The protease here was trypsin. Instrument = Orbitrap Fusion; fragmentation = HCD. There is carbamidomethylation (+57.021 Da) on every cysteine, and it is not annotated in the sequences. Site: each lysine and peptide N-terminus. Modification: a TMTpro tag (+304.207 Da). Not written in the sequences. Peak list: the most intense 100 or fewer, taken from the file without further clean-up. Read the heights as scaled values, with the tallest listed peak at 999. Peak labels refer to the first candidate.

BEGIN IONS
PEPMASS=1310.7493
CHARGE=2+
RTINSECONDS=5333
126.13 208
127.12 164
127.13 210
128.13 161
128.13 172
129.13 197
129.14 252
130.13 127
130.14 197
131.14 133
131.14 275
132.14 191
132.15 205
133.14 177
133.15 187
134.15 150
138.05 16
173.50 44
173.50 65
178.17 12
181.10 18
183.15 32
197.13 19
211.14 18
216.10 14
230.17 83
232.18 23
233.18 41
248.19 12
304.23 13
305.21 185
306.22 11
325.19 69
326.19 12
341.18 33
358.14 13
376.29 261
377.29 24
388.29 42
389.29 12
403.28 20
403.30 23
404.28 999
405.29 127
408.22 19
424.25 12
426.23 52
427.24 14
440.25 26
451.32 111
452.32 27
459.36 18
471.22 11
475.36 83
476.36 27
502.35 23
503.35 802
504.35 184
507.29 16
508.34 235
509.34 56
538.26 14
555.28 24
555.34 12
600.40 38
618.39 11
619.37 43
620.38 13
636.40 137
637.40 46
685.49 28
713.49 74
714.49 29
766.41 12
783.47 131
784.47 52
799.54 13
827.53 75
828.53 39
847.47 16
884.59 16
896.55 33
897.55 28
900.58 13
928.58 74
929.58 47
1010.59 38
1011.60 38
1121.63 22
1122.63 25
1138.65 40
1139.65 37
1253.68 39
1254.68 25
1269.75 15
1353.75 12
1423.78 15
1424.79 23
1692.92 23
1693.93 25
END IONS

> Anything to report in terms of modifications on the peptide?
No reportable modification.

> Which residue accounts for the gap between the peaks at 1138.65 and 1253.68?
Subtraction gives 115.03, which matches the residue mass of aspartate (D) (115.03).

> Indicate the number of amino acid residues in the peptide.
Residues: 19.

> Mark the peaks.
451.32 y1
508.34 y2
636.40 y3
783.47 y4
896.55 y5
1010.59 y6
1138.65 y7
1253.68 y8
1423.78 y10
1692.92 y13
404.28 b1
503.35 b2
600.40 b3
713.49 b4
827.53 b5
928.58 b6
618.39 y3-H2O
619.37 y3-NH3
1121.63 y7-NH3
376.29 a1
475.36 a2
685.49 a4
799.54 a5
900.58 a6
183.15 int(PI-CO)
197.13 int(VP)
211.14 int(PI)
216.10 int(NT)
325.19 int(PIN)
341.18 int(PTAA)
358.14 int(DQN)
424.25 int(VPIN)
426.23 int(PINT)
440.25 int(PTAAV)
471.22 int(DQNL)
555.28 int(PTAAVD)
305.21 whole tag
126.13 tag reporter
127.12 tag reporter
127.13 tag reporter
128.13 tag reporter
128.13 tag reporter
129.13 tag reporter
129.14 tag reporter
130.13 tag reporter
130.14 tag reporter
131.14 tag reporter
131.14 tag reporter
132.14 tag reporter
132.15 tag reporter
133.14 tag reporter
133.15 tag reporter
134.15 tag reporter
306.22 whole tag 13C
326.19 int(PIN) 13C
377.29 a1 13C
405.29 b1 13C
427.24 int(PINT) 13C
452.32 y1 13C
476.36 a2 13C
504.35 b2 13C
509.34 y2 13C
620.38 y3-NH3 13C
637.40 y3 13C
714.49 b4 13C
784.47 y4 13C
828.53 b5 13C
897.55 y5 13C
929.58 b6 13C
1011.60 y6 13C
1122.63 y7-NH3 13C
1139.65 y7 13C
1254.68 y8 13C
1424.79 y10 13C
1693.93 y13 13C

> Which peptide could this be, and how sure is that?
1. VVPINTPTAAVDQNLFQGK	almost certain, 99%